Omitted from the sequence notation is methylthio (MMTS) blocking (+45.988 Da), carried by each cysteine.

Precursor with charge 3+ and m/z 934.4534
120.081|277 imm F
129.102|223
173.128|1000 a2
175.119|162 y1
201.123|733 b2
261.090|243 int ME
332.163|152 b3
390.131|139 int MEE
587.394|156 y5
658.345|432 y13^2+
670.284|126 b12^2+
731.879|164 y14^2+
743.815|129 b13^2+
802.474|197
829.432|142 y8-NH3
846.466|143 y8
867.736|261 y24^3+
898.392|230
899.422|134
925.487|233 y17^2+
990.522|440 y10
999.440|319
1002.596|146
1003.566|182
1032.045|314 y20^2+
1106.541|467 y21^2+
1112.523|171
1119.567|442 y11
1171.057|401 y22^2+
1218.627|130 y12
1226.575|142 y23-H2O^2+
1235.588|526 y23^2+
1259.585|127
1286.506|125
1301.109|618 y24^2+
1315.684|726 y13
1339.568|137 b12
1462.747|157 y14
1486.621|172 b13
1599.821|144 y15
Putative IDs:
1. SIMEECGGVHIHFPVEGSGSDTVVIR (probable)
Mods: only the fixed ones; Formula: C119H189N33O39S3; Calculated mass: 2800.2983 Da; Explained intensity: 83%; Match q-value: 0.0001; Neutral mass: 2800.338 Da; Stretches of unproven order: S1-I2, G7-V9, H10-I11, G17-S18, G19-D21, T22-I25

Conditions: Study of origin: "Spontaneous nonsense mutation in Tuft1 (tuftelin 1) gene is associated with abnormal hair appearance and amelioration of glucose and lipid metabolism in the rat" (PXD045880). The origin of the sample is Rattus norvegicus. Conditions of this sample: strain: BXH6 recombinant inbred; material: liver; genotype: Tuft1 nonsense mutant. The proteins had been digested by trypsin. Recorded with HCD fragmentation (instrument: Orbitrap Exploris 480).